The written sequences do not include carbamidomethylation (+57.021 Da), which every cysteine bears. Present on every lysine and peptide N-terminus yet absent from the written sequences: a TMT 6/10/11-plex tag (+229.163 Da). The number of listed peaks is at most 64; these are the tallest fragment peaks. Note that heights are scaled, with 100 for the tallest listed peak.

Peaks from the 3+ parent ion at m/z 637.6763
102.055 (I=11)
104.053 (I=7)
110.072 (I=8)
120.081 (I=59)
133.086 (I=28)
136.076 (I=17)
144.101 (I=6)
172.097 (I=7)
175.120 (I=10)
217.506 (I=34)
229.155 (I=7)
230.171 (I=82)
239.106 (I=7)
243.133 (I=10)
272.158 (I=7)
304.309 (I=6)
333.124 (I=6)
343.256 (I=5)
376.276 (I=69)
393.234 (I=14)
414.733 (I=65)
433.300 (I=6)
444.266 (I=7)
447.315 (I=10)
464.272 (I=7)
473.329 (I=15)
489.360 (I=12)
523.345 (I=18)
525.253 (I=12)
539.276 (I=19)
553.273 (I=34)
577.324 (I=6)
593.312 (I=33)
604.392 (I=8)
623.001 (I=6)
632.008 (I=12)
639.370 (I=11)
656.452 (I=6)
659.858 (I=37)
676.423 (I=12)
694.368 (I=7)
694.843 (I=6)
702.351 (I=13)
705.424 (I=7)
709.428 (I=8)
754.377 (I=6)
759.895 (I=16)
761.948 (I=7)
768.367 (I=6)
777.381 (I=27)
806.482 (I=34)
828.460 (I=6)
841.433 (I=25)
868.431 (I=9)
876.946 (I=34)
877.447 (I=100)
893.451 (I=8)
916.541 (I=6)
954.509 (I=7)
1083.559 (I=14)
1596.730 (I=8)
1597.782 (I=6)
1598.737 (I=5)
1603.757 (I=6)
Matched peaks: nothing assigned
Leading candidate: unknown

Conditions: The origin of the sample is Rattus norvegicus. The sample: material: adenohypophysis; multiplexed conditions: negative control and GnRH (gonadorelin) treated. The protease used was trypsin. Fragmentation by HCD; spectra measured on Q Exactive HF.